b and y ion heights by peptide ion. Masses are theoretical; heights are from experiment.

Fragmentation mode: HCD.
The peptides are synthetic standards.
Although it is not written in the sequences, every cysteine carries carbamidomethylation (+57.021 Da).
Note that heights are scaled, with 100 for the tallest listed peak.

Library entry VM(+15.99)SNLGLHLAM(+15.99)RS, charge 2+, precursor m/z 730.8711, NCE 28
1214.631 / 9% <y11>
1127.599 / 2% <y10>
1052.556 / 1% <b10>
1013.556 / 4% <y9>
981.519 / 4% <b9>
900.472 / 16% <y8>
868.435 / 4% <b8>
843.451 / 4% <y7>
731.376 / 100% <b7>
730.366 / 27% <y6>
681.337 / 11% <y12++>
678.350 / 5% <b12++>
607.819 / 12% <y11++>
593.308 / 7% <y5>
564.303 / 2% <y10++>
561.270 / 5% <b5>
480.223 / 10% <y4>
448.186 / 3% <b4>
409.186 / 3% <y3>
334.143 / 2% <b3>
262.151 / 2% <y2>
247.111 / 9% <b2>

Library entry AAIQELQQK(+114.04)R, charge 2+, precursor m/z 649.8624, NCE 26
1156.643 / 7% <y8>
1124.606 / 11% <b9>
1043.559 / 73% <y7>
915.501 / 100% <y6>
882.468 / 7% <b8>
786.458 / 80% <y5>
754.409 / 10% <b7>
673.374 / 82% <y4>
626.351 / 21% <b6>
614.344 / 15% <y9++>
578.825 / 90% <y8++>
545.315 / 46% <y3>
522.283 / 50% <y7++>
513.267 / 55% <b5>
458.254 / 2% <y6++>
417.257 / 22% <y2>
384.224 / 16% <b4>
256.166 / 24% <b3>
175.119 / 31% <y1>
143.081 / 6% <b2>

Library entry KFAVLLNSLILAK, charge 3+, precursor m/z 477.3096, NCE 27
986.603 / 4% <b9>
873.519 / 7% <b8>
871.561 / 8% <y8>
786.487 / 5% <b7>
758.477 / 58% <y7>
672.444 / 30% <b6>
644.434 / 46% <y6>
559.360 / 100% <b5>
557.402 / 21% <y5>
446.276 / 32% <b4>
444.318 / 42% <y4>
437.263 / 5% <b8++>
379.742 / 2% <y7++>
347.208 / 3% <b3>
336.726 / 4% <b6++>
331.234 / 22% <y3>
218.150 / 16% <y2>
147.113 / 13% <y1>

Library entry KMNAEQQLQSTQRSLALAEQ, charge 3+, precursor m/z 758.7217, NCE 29
1203.633 / 4% <y11>
1064.544 / 21% <b19++>
1000.023 / 26% <b18++>
964.505 / 29% <b17++>
950.990 / 5% <y17++>
943.467 / 8% <b8>
907.963 / 48% <b16++>
872.444 / 10% <b15++>
772.386 / 5% <b13++>
702.324 / 7% <b6>
694.335 / 4% <b12++>
579.782 / 4% <b10++>
574.265 / 5% <b5>
531.277 / 4% <y5>
460.240 / 5% <y4>
347.156 / 10% <y3>
276.119 / 10% <y2>
147.076 / 100% <y1>

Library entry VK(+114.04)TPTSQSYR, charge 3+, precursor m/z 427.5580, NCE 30
939.453 / 3% <y8>
838.405 / 10% <y7>
741.353 / 12% <y6>
728.394 / 3% <b6>
640.305 / 80% <y5>
553.273 / 56% <y4>
540.314 / 4% <b4>
470.230 / 4% <y8++>
443.261 / 43% <b3>
425.214 / 100% <y3>
419.706 / 7% <y7++>
342.214 / 16% <b2>
338.182 / 25% <y2>
321.184 / 5% <b5++>
270.661 / 7% <b4++>
222.134 / 3% <b3++>
213.111 / 3% <y3++>
175.119 / 29% <y1>

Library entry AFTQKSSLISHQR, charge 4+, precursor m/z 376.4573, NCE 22
927.501 / 1% <y8>
642.855 / 2% <y11++>
640.353 / 5% <y5>
592.331 / 4% <y10++>
528.301 / 22% <y9++>
527.268 / 22% <y4>
477.928 / 37% <y12+++>
464.254 / 11% <y8++>
440.236 / 7% <y3>
432.235 / 6% <b8++>
428.905 / 100% <y11+++>
420.738 / 4% <y7++>
395.223 / 3% <y10+++>
377.222 / 8% <y6++>
352.537 / 2% <y9+++>
320.680 / 5% <y5++>
303.178 / 4% <y2>
264.138 / 5% <y4++>
220.622 / 2% <y3++>
219.113 / 9% <b2>
175.119 / 3% <y1>

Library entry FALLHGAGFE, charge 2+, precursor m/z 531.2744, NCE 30
914.473 / 78% <y9>
843.436 / 80% <y8>
767.420 / 64% <b8>
730.352 / 29% <y7>
710.398 / 23% <b7>
639.361 / 7% <b6>
617.268 / 33% <y6>
582.340 / 13% <b5>
480.209 / 7% <y5>
457.748 / 2% <b9++>
422.222 / 6% <y8++>
384.214 / 4% <b8++>
352.150 / 4% <y3>
332.197 / 14% <b3>
295.129 / 23% <y2>
219.113 / 62% <b2>
148.060 / 100% <y1>

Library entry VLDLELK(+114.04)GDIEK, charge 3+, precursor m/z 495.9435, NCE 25
1045.552 / 14% <y8>
916.510 / 21% <y7>
803.426 / 22% <y6>
693.877 / 63% <y11++>
683.397 / 3% <b6>
637.335 / 100% <y10++>
579.822 / 19% <y9++>
570.313 / 8% <b5>
561.288 / 54% <y5>
523.280 / 12% <y8++>
504.266 / 4% <y4>
463.271 / 1% <b7++>
458.759 / 16% <y7++>
441.271 / 3% <b4>
402.217 / 12% <y6++>
389.239 / 7% <y3>
328.187 / 10% <b3>
276.155 / 5% <y2>
213.160 / 29% <b2>
147.113 / 7% <y1>

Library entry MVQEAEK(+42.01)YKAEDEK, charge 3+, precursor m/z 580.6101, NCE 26
1252.606 / 2% <y10>
882.420 / 2% <y7>
804.891 / 33% <y13++>
755.357 / 100% <y12++>
719.357 / 1% <y6>
691.328 / 32% <y11++>
626.806 / 18% <y10++>
591.288 / 9% <y9++>
575.284 / 1% <b9++>
526.767 / 5% <y8++>
391.182 / 2% <y3>
359.175 / 6% <b3>
276.155 / 14% <y2>
231.116 / 21% <b2>
147.113 / 4% <y1>

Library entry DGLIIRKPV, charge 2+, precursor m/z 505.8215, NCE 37
838.587 / 7% <y7>
796.504 / 28% <b7>
725.503 / 92% <y6>
668.409 / 9% <b6>
612.419 / 100% <y5>
512.308 / 1% <b5>
499.335 / 27% <y4>
448.308 / 20% <y8++>
447.282 / 5% <b8++>
419.797 / 14% <y7++>
399.224 / 8% <b4>
363.255 / 33% <y6++>
343.234 / 6% <y3>
306.713 / 3% <y5++>
286.140 / 52% <b3>
215.139 / 46% <y2>
173.056 / 10% <b2>
118.086 / 1% <y1>

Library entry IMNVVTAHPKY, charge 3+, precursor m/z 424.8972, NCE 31
1028.552 / 5% <y9>
914.509 / 12% <y8>
815.441 / 91% <y7>
716.373 / 70% <y6>
615.325 / 15% <y5>
580.300 / 5% <y10++>
544.288 / 19% <y4>
514.780 / 5% <y9++>
458.243 / 4% <b4>
457.758 / 4% <y8++>
408.224 / 29% <y7++>
407.229 / 86% <y3>
359.175 / 13% <b3>
358.690 / 8% <y6++>
310.176 / 10% <y2>
308.166 / 6% <y5++>
272.648 / 4% <y4++>
245.132 / 21% <b2>
182.081 / 100% <y1>

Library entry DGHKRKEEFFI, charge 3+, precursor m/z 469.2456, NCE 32
1127.559 / 1% <b9>
980.491 / 2% <b8>
851.448 / 1% <b7>
637.817 / 100% <b10++>
594.311 / 2% <b5>
564.283 / 77% <b9++>
555.281 / 15% <y4>
548.811 / 1% <y8++>
490.749 / 14% <b8++>
438.210 / 3% <b4>
426.228 / 3% <b7++>
310.115 / 12% <b3>
279.170 / 11% <y2>
132.102 / 59% <y1>

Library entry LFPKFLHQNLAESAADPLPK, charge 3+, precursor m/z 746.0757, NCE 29
1490.760 / 2% <y14>
1225.642 / 6% <y12>
1111.599 / 6% <y11>
998.515 / 30% <y10>
988.534 / 64% <y18++>
940.489 / 8% <b17++>
940.007 / 6% <y17++>
927.478 / 28% <y9>
891.962 / 12% <b16++>
883.519 / 8% <b7>
875.960 / 10% <y16++>
802.426 / 4% <y15++>
798.436 / 30% <y8>
763.412 / 6% <b13++>
745.884 / 48% <y14++>
719.896 / 6% <b12++>
711.404 / 12% <y7>
655.374 / 8% <b11++>
640.366 / 12% <y6>
619.856 / 10% <b10++>
569.329 / 6% <y5>
563.314 / 14% <b9++>
506.292 / 4% <b8++>
486.307 / 6% <b4>
454.302 / 100% <y4>
261.160 / 28% <b2>
244.166 / 92% <y2>
147.113 / 10% <y1>

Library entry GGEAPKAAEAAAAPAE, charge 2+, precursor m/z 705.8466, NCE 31
1096.563 / 14% <y12>
1095.543 / 29% <b13>
1024.506 / 8% <b12>
953.469 / 6% <b11>
882.432 / 5% <b10>
811.394 / 3% <b9>
682.352 / 4% <b8>
611.315 / 3% <b7>
548.275 / 1% <b13++>
512.757 / 7% <b12++>
477.238 / 14% <b11++>
441.719 / 9% <b10++>
387.187 / 10% <y4>
316.150 / 100% <y3>
315.130 / 2% <b4>
244.093 / 1% <b3>
219.098 / 9% <y2>
148.060 / 1% <y1>